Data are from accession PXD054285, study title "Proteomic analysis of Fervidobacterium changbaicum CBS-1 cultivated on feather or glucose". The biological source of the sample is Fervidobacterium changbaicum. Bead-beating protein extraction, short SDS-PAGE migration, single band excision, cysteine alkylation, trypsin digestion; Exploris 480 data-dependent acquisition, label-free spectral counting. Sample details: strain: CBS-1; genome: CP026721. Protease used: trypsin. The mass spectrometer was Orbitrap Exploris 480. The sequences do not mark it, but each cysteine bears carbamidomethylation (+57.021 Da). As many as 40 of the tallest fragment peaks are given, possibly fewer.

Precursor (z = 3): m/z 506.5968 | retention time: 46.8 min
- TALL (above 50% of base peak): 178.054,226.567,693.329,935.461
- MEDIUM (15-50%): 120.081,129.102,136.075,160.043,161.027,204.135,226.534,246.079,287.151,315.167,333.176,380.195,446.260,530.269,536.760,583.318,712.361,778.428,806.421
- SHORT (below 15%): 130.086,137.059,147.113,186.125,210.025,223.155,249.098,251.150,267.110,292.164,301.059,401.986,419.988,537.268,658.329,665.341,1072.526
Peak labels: 120.08: imm(F); 129.10: y_1-18; 130.09: y_1-17; 136.08: imm(Y); 147.11: y_1; 186.13: y_2-18; 204.14: y_2; 223.16: int HI-28; 249.10: int EH-18; 251.15: int HI; 267.11: int EH; 287.15: b_2-17; 292.16: y_5(2+); 315.17: y_3-18; 333.18: y_3; 380.20: int IEH; 446.26: y_4; 530.27: b_4; 536.76: b_8(2+); 583.32: y_5; 665.34: a_5; 693.33: b_5; 712.36: y_6; 778.43: a_6; 806.42: b_6; 935.46: b_7; 1072.53: b_8
Peptide: FRPEYIEHIEGK
Confidence in the match: confident
Modifications: none; Theoretical neutral mass: 1516.7674 Da; Explained intensity: 62%; Taxon: Fervidobacterium changbaicum; Observed mass: 1516.769 Da; Peptide ends: one end was not made by the enzyme; Residues the ladder does not order: F1-E4